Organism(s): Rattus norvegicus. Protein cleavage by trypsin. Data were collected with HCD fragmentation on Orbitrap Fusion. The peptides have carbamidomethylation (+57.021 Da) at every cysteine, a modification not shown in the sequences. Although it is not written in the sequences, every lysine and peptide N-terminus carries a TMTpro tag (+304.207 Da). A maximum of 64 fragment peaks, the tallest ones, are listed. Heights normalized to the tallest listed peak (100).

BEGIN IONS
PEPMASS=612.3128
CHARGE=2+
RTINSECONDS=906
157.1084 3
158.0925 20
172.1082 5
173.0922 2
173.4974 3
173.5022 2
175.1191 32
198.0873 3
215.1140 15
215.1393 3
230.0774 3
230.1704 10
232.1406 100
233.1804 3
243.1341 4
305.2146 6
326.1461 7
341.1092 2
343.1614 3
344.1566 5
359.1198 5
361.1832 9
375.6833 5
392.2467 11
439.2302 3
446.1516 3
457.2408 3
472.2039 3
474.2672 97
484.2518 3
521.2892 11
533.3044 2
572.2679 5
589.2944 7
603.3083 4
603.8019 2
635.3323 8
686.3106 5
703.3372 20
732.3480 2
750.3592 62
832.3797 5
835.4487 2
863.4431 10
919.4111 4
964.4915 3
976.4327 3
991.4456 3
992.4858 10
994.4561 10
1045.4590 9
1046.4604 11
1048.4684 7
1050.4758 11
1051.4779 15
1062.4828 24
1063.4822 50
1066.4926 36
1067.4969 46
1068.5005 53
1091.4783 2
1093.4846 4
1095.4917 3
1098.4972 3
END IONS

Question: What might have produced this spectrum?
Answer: SENDLEGR
Confidence: 0.99

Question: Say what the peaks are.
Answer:
| m/z | ion |
|---|---|
| 157.1084 | y1-H2O |
| 158.0925 | y1-NH3 |
| 175.1191 | y1 |
| 215.1140 | y2-NH3 |
| 215.1393 | internal LE-CO |
| 230.0774 | internal ND |
| 232.1406 | y2 |
| 243.1341 | internal LE |
| 305.2146 | whole tag |
| 341.1092 | internal END-H2O |
| 343.1614 | internal NDL |
| 344.1566 | y3-NH3 |
| 359.1198 | internal END |
| 361.1832 | y3 |
| 392.2467 | b1 |
| 457.2408 | y4-NH3 |
| 472.2039 | internal ENDL |
| 474.2672 | y4 |
| 521.2892 | b2 |
| 572.2679 | y5-NH3 |
| 589.2944 | y5 |
| 603.3083 | parent-H2O^2 |
| 603.8019 | parent-NH3^2 |
| 635.3323 | b3 |
| 686.3106 | y6-NH3 |
| 703.3372 | y6 |
| 732.3480 | b4-H2O |
| 750.3592 | b4 |
| 832.3797 | y7 |
| 835.4487 | a5 |
| 863.4431 | b5 |
| 964.4915 | a6 |
| 992.4858 | b6 |

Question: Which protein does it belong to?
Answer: 1-phosphatidylinositol 4,5-bisphosphate phosphodiesterase beta-4 (Plcb4, Q9QW07), residues 89 to 96; it is shared, with other genes numbering 1.

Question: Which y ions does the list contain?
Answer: y1, y2, y3, y4, y5, y6 and y7.

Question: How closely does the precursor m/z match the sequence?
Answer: Calculation gives m/z 612.3130, hence an error of -0.3 ppm.

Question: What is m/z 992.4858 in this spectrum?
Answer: Peak at m/z 992.4858, assigned b6: the first 6 residues (SENDLE), charge 1+.